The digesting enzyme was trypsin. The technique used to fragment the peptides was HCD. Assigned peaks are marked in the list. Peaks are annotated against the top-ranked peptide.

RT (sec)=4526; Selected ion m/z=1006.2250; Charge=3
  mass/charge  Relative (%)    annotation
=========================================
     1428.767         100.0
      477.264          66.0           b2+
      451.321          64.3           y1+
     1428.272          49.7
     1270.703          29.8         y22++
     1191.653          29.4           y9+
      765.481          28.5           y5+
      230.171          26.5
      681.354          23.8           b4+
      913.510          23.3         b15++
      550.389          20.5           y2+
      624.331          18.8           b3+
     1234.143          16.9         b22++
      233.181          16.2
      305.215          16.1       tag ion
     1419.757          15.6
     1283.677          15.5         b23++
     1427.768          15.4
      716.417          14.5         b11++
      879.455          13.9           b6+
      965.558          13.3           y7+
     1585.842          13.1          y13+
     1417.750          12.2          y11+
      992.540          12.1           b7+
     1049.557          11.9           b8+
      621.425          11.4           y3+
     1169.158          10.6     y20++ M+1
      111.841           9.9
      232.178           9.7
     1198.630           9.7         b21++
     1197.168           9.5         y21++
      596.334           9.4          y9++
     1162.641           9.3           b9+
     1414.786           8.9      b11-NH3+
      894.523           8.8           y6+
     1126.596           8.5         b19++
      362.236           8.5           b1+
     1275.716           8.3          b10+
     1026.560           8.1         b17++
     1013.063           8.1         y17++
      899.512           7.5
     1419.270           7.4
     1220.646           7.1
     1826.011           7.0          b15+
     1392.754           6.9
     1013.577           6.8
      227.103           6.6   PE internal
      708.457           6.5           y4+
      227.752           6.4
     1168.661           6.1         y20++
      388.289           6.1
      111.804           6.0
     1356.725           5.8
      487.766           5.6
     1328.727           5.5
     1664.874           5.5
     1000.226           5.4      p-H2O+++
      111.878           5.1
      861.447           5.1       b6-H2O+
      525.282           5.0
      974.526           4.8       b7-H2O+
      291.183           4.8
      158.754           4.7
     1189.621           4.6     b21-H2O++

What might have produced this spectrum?
[+304.2071]-GDFGPTLGLLRPAPEPEAEGSAVK[+304.2071]
Match confidence: 99%
Next best: none close